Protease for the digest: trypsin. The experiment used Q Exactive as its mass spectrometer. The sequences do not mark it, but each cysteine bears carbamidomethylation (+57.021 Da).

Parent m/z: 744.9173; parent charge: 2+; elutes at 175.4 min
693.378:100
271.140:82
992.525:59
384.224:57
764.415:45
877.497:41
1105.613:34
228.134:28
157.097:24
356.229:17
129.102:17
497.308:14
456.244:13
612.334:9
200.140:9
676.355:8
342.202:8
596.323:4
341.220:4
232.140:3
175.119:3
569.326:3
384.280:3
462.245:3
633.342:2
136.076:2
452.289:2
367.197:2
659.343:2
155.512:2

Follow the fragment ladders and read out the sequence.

The uncharged mass of the precursor at m/z 744.9173 (2+) is 1487.820 Da.

y series, reading in from the C-terminus, initial value water plus a proton (19.018):
y1 175.119: +156.101 = R
y2 232.140: +57.021 = G
y? 596.323: +364.183 = a gap, not read here
y? 693.378: +97.055 = P
y? 764.415: +71.037 = A
y? 877.497: +113.082 = L/I
y? 992.525: +115.028 = D
y? 1105.613: +113.088 = L/I
Intact peptide (MH+) less the final y ion: 383.21 = a gap, not read here

Series: b; read from: N-terminus; start: a proton (1.007):
b? 157.097: +156.090 = possibly R, or G + V
b? 271.140: +114.043 = N
b? 384.224: +113.084 = L/I
b? 497.308: +113.084 = L/I
b? 612.334: +115.026 = D

Result: [gap 156.090]NLLDLAP[gap 364.183]GR, incomplete where a mass is shown. Any L could be I.

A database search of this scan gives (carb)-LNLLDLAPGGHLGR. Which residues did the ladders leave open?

Gap 156.090 -> (carb)-L (156.090)
Gap 364.183 -> GGHL (364.186)
Its calculated mass is 1487.821 Da, and the precursor gives 1487.820.

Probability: 0.90
Interpreted peaks: 129.10 = a1 | 157.10 = b1 | 175.12 = y1 | 200.14 = int(NL-CO) | 228.13 = int(NL) | 232.14 = y2 | 271.14 = b2 | 341.22 = int(NLL) | 342.20 = int(LLD) | 356.23 = a3 | 367.20 = b3-NH3 | 384.22 = b3 | 456.24 = int(NLLD) | 462.25 = int(PGGHL) | 497.31 = b4 | 596.32 = y6 | 612.33 = b5 | 676.36 = y7-NH3 | 693.38 = y7 | 764.42 = y8 | 877.50 = y9 | 992.53 = y10 | 1105.61 = y11